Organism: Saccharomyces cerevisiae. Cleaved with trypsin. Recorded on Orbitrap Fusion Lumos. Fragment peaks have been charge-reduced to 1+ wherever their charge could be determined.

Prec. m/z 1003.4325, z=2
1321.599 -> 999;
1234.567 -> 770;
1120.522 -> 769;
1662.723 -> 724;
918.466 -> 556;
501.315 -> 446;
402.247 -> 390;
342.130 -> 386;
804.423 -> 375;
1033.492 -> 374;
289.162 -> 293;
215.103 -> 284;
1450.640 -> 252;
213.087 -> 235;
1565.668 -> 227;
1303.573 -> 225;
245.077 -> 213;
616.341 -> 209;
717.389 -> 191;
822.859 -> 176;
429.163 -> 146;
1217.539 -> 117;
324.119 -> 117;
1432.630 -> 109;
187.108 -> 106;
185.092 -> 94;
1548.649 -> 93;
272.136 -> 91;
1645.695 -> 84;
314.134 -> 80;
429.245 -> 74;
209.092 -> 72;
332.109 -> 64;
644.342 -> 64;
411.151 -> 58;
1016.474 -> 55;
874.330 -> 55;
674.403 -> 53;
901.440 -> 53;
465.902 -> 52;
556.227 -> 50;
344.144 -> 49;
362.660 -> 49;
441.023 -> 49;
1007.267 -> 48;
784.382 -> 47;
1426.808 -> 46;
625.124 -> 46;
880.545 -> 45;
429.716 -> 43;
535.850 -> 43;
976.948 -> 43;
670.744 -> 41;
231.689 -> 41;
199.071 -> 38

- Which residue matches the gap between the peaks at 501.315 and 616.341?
  The residue matching the gap of 115.026 is aspartate (D), residue mass 115.027.

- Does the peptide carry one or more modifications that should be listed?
  None.

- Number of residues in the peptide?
  18 residues in total.

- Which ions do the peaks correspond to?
  289.162 → y2 +NR
402.247 → y3 +L
501.315 → y4 +V
616.341 → y5 +D
717.389 → y6 +T
804.423 → y7 +S
918.466 → y8 +N
1033.492 → y9 +D
1120.522 → y10 +S
1234.567 → y11 +N
1321.599 → y12 +S
1450.640 → y13 +E
1565.668 → y14 +D
1662.723 → y15 +P
215.103 → b2 +VD
344.144 → b3 +E
556.227 → b5 +PD
272.136 → y2-NH3
901.440 → y8-NH3
1016.474 → y9-NH3
1217.539 → y11-NH3
1432.630 → y13-H2O
1548.649 → y14-NH3
1645.695 → y15-NH3
822.859 → y15-H2O²⁺
187.108 → a2
185.092 → internal PD-CO
213.087 → internal PD
245.077 → internal DE
324.119 → internal DEP-H2O
332.109 → internal DES
342.130 → internal DEP
429.163 → internal PDES

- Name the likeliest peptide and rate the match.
  * VDEPDESNSDNSTDVLNR [almost certain]